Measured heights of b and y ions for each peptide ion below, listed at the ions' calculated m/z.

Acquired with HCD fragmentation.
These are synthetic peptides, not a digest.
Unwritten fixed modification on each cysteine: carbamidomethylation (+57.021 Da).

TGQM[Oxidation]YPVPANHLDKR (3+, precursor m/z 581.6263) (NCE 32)
(159.076 984) [b2] (175.119 1003) [y1]
(287.135 1740) [b3] (303.214 5630) [y2]
(334.696 454) [y5^2+] (391.717 533) [y6^2+]
(418.241 524) [y3] (427.236 239) [y7^2+]
(434.170 1643) [b4] (475.762 10000) [y8^2+]
(525.296 823) [y9^2+] (531.325 657) [y4]
(573.823 5249) [y10^2+] (597.234 1000) [b5]
(655.354 3174) [y11^2+] (668.384 671) [y5]
(694.286 244) [b6] (728.872 1159) [y12^2+]
(782.427 623) [y6] (784.880 172) [b14^2+]
(793.355 262) [b7] (821.412 227) [y14^2+]
(853.464 565) [y7] (950.517 5562) [y8]
(961.445 169) [b9] (1049.585 196) [y9]
(1146.638 1006) [y10]

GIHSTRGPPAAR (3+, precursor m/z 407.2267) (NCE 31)
(175.119 1389) [y1] (256.153 387) [y5^2+]
(308.172 669) [b3] (413.238 1224) [y8^2+]
(414.246 1058) [y4] (456.754 10000) [y9^2+]
(525.284 9874) [y10^2+] (568.320 691) [y6]

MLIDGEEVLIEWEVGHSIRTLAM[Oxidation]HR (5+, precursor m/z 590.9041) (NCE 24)
(175.119 317) [y1] (245.132 1290) [b2]
(358.216 240) [b3] (465.254 371) [y12^3+]
(473.243 339) [b4] (508.268 362) [y13^3+]
(550.803 291) [y9^2+] (570.295 3511) [y14^3+]
(613.309 6284) [y15^3+] (619.333 271) [y10^2+]
(647.844 956) [y11^2+] (651.004 10000) [y16^3+]
(659.307 744) [b6] (688.698 8276) [y17^3+]
(697.378 1259) [y12^2+] (721.721 1637) [y18^3+]
(761.899 1023) [y13^2+] (764.735 606) [y19^3+]
(788.349 2954) [b7] (826.757 912) [y21^3+]
(854.939 1384) [y14^2+] (865.099 1104) [y22^3+]
(887.418 2495) [b8] (919.460 1187) [y15^2+]
(976.002 421) [y16^2+] (1000.502 618) [b9]

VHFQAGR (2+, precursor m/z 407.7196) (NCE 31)
(175.119 1776) [y1] (232.140 107) [y2]
(237.135 3665) [b2] (303.178 673) [y3]
(358.185 7104) [y6^2+] (384.203 535) [b3]
(431.236 2025) [y4] (578.305 10000) [y5]
(715.363 479) [y6]

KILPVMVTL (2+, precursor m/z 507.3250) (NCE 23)
(132.102 7495) [y1] (233.150 9673) [y2]
(355.270 3503) [b3] (441.778 3765) [b8^2+]
(659.380 3035) [y6] (682.432 4866) [b6]
(781.500 10000) [b7] (882.548 4712) [b8]

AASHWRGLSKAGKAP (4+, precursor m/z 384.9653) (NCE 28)
(116.071 10000) [y1] (143.081 2384) [b2]
(187.108 2091) [y2] (222.134 590) [y5^2+]
(230.114 199) [b3] (372.224 1639) [y4]
(390.896 1390) [y11^3+] (436.583 2330) [y12^3+]
(440.233 348) [b8^2+] (443.261 970) [y5]
(450.918 2151) [b13^3+] (465.593 7568) [y13^3+]
(474.597 1322) [b14^3+] (483.749 1046) [b9^2+]
(489.272 5225) [y14^3+] (547.796 816) [b10^2+]
(585.841 1896) [y11^2+] (654.370 431) [y12^2+]
(675.873 2413) [b13^2+] (697.886 341) [y13^2+]

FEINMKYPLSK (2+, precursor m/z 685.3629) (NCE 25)
(147.113 1188) [y1] (234.145 2981) [y2]
(277.118 7485) [b2] (347.229 364) [y3]
(368.224 51) [y6^2+] (390.202 1138) [b3]
(433.744 66) [y7^2+] (444.282 3950) [y4]
(490.765 1617) [y8^2+] (504.245 1010) [b4]
(512.252 152) [b8^2+] (547.307 10000) [y9^2+]
(568.794 63) [b9^2+] (607.345 2800) [y5]
(611.829 2029) [y10^2+] (635.286 1161) [b5]
(735.440 2452) [y6] (763.381 594) [b6]
(866.480 1863) [y7] (926.444 1825) [b7]
(980.523 3474) [y8] (1023.497 146) [b8]
(1093.607 2302) [y9] (1136.581 1242) [b9]
(1222.650 112) [y10] (1223.613 656) [b10]

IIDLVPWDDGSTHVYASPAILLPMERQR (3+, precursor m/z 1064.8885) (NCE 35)
(175.119 1202) [y1] (227.175 1866) [b2]
(303.178 367) [y2] (342.202 10000) [b3]
(455.286 1152) [b4] (459.279 594) [y3]
(662.382 221) [y11^2+] (741.417 208) [y13^2+]
(816.414 892) [y6] (822.948 848) [y14^2+]
(872.482 468) [y15^2+] (929.499 281) [y7]
(941.012 494) [y16^2+] (991.536 456) [y17^2+]
(1063.562 2820) [y19^2+] (1121.076 1027) [y20^2+]
(1178.589 417) [y21^2+] (1271.629 267) [y22^2+]
(1312.642 580) [b12] (1320.155 2396) [y23^2+]
(1323.757 407) [y11] (1369.690 298) [y24^2+]
(1644.889 305) [y14]

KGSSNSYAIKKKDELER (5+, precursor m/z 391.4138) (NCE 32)
(137.081 563) [b3^2+] (175.119 4639) [y1]
(186.124 3034) [b2] (209.126 194) [y3^2+]
(237.619 100) [b5^2+] (273.156 2579) [b3]
(304.162 3737) [y2] (349.205 578) [y8^3+]
(360.188 3175) [b4] (386.900 1670) [y9^3+]
(395.209 1528) [y6^2+] (410.579 9865) [y10^3+]
(417.246 2975) [y3] (459.256 4615) [y7^2+]
(464.933 3550) [y11^3+] (474.231 1064) [b5]
(493.944 2371) [y12^3+] (523.304 10000) [y8^2+]
(546.288 3350) [y4] (561.263 167) [b6]
(579.846 3622) [y9^2+] (615.364 7589) [y10^2+]
(661.315 3852) [y5] (696.896 759) [y11^2+]
(740.412 295) [y12^2+] (789.410 3928) [y6]
(917.505 2560) [y7] (1045.600 523) [y8]

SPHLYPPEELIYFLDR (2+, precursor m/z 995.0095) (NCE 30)
(175.119 709) [y1] (185.092 283) [b2]
(322.151 2019) [b3] (435.235 3477) [b4]
(550.298 166) [y4] (598.298 3967) [b5]
(599.311 478) [y9^2+] (695.351 199) [b6]
(696.364 1823) [y11^2+] (713.362 230) [y5]
(777.896 208) [y12^2+] (826.446 142) [y6]
(902.967 3066) [y14^2+] (1068.572 186) [y8]
(1197.615 176) [y9] (1276.657 174) [b11]
(1294.668 1080) [y10] (1391.721 10000) [y11]
(1554.784 2871) [y12] (1667.868 784) [y13]